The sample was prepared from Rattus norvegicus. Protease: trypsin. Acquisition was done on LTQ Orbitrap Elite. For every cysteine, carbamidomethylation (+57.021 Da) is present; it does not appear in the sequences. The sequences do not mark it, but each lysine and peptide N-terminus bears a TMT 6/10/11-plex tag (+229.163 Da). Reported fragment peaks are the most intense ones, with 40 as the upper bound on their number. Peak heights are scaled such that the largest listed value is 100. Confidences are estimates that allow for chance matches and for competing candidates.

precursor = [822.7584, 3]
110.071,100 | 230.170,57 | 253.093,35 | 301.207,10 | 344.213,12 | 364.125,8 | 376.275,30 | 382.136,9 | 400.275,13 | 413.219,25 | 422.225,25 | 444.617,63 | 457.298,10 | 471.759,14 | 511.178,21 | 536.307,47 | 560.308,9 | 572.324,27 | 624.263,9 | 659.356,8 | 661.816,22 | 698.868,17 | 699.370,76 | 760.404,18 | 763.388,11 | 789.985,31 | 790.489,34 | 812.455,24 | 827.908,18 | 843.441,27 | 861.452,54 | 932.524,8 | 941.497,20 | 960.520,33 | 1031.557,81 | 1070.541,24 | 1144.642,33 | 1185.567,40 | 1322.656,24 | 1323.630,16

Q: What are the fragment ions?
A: 376.275: y1, 536.307: y2, 699.370: y3, 812.455: y4, 941.497: y5, 1070.541: y6, 1185.567: y7, 661.816: y8 2+, 344.213: b1, 457.298: b2, 572.324: b3, 659.356: b4, 760.404: b5, 861.452: b6, 960.520: b7, 1031.557: b8, 1144.642: b9, 698.868: b11 2+, 763.388: b12 2+, 827.908: b13 2+, 843.441: b6-H2O, 932.524: a7, 253.093: internal HD, 364.125: internal HDE-H2O, 382.136: internal HDE, 511.178: internal HDEE, 110.071: H immonium, 230.170: tag ion

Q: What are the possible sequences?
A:
* NLDSTTVAIHDEEIYCK (0.99)

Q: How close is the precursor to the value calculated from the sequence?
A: Calculated m/z: 822.7577; error: +0.8 ppm.

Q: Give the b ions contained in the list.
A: b1, b2, b3, b4, b5, b6, b7, b8, b9, b11, b12 and b13.

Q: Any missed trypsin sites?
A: No missed cleavages.

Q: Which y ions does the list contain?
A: y1, y2, y3, y4, y5, y6, y7 and y8.